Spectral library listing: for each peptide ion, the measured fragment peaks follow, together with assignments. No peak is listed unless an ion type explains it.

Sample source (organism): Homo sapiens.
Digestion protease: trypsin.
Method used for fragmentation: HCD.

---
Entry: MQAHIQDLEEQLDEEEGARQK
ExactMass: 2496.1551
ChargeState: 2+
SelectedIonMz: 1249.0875
masses: [181.108, 209.103, 260.106, 322.187, 331.143, 431.272, 440.207, 468.203, 502.309, 553.291, 559.331, 581.286, 688.373, 709.344, 817.417, 824.372, 909.459, 928.453, 937.456, 946.459, 1015.485, 1061.487, 1066.499, 1075.510, 1084.018, 1110.520, 1111.023, 1112.001, 1119.536, 1174.571, 1175.053, 1176.036, 1183.568, 1195.542, 1240.081, 1240.578, 1285.606, 1302.627, 1323.602, 1413.664, 1431.672, 1436.682, 1551.712, 1560.713, 1673.796, 1680.752, 1770.817, 1771.808, 1788.821, 1809.793, 1898.868, 1899.863, 1916.884, 1938.844, 2029.969]
heights: [42, 41, 64, 40, 46, 69, 195, 503, 38, 220, 289, 575, 169, 290, 184, 509, 42, 52, 232, 645, 91, 233, 262, 48, 392, 36, 59, 95, 394, 162, 38, 129, 33, 210, 526, 999, 40, 198, 144, 41, 274, 136, 351, 240, 424, 94, 34, 47, 298, 74, 68, 174, 421, 102, 229]
assignment: ["internal AH-28", "internal AH", "b2", "internal AHI", "b3", "y3", "a4", "b4", "y4", "a5", "y5", "b5", "y6", "b6", "y7", "b7", "a8", "y8-18", "b8", "y8", "y17^2", "y9", "b9", "y18-17^2", "y18^2", "y19-18^2", "y19-17^2", "b19^2", "y19^2", "y10", "y20-17^2", "b20^2", "y20^2", "b10", "precursor-18^2", "precursor-17^2", "y11-17", "y11", "b11", "y12-18", "y12", "b12", "b13", "y13", "y14", "b14", "y15-18", "y15-17", "y15", "b15", "y16-18", "y16-17", "y16", "b16", "y17"]
Probability correct: 0.99

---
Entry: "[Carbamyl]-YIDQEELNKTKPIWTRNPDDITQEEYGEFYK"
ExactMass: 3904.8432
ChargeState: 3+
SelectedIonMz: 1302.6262
masses: [120.080, 129.102, 130.086, 136.076, 147.112, 179.081, 207.077, 244.092, 310.175, 320.160, 359.156, 373.133, 435.186, 457.243, 502.177, 563.247, 586.285, 643.310, 692.282, 806.368, 807.364, 935.405, 1242.583, 1251.078, 1293.548, 1296.939, 1315.128, 1315.625, 1406.636, 1421.694, 1429.695, 1486.705, 1521.663]
heights: [297, 290, 361, 999, 469, 686, 833, 309, 825, 534, 283, 257, 339, 916, 280, 284, 353, 739, 305, 327, 335, 278, 260, 516, 213, 274, 286, 587, 576, 311, 267, 447, 424]
assignment: ["imm. F", "y1-18", "y1-17", "imm. Y", "y1", "a1", "b1", "internal DQ", "y2", "b2", "internal TQE", "internal DQE", "b3", "y3", "internal DQEE", "b4", "y4", "y5", "b5", "y6", "y6+i", "y7", "y20-17^2", "y20^2", "y10", "precursor-17^3", "y21^2", "y21^2+i", "y11", "b23^2", "y23^2", "y24^2", "y12"]
Probability correct: 0.99

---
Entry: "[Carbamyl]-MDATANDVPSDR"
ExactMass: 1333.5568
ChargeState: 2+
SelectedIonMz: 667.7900
masses: [147.059, 158.093, 175.119, 262.086, 273.120, 290.080, 301.114, 359.156, 361.117, 444.154, 457.206, 474.230, 573.299, 688.322, 802.369, 873.408, 974.455, 1045.489]
heights: [335, 98, 774, 125, 139, 879, 173, 142, 424, 125, 216, 999, 840, 121, 300, 314, 270, 298]
assignment: ["a1", "y1-17", "y1", "a2", "y2-17", "b2", "internal AND", "internal DATA", "b3", "b4-18", "y4-17", "y4", "y5", "y6", "y7", "y8", "y9", "y10"]
Probability correct: 0.90